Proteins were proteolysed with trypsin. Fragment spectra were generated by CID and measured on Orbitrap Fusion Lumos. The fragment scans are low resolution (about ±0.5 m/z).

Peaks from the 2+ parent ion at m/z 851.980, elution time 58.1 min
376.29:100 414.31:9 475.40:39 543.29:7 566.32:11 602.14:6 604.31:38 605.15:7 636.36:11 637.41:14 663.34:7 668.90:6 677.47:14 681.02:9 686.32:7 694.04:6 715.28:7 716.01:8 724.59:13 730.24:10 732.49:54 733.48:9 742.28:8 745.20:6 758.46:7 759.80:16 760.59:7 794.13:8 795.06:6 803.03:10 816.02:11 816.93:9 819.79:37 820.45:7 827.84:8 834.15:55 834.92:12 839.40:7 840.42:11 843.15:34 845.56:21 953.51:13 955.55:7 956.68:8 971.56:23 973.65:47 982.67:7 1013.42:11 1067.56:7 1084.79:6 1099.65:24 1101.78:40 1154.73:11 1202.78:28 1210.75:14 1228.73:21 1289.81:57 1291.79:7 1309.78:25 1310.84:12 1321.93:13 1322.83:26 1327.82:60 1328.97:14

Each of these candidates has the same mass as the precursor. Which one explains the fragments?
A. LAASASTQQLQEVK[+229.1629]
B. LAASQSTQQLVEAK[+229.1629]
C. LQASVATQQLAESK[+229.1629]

Option A, LAASASTQQLQEVK[+229.1629].

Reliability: almost certain
Annotation: 376.29: y1 +K[+229.1629]; 475.40: y2 +V; 604.31: y3 +E; 732.49: y4 +Q; 845.56: y5 +L; 973.65: y6 +Q; 1101.78: y7 +Q; 1202.78: y8 +T; 602.14: y8(2+); 1289.81: y9 +S; 681.02: y10(2+) +A; 724.59: y11(2+) +S; 414.31: b5; 971.56: b10; 1099.65: b11 +Q; 1228.73: b12 +E; 1327.82: b13 +V; 955.55: y6-H2O; 956.68: y6-NH3; 1084.79: y7-NH3; 840.42: b9-H2O; 953.51: b10-H2O; 1210.75: b12-H2O; 1309.78: b13-H2O; 843.15: parent-H2O(2+); 605.15: y3 isotope; 733.48: y4 isotope; 1310.84: b13-H2O isotope; 1328.97: b13 isotope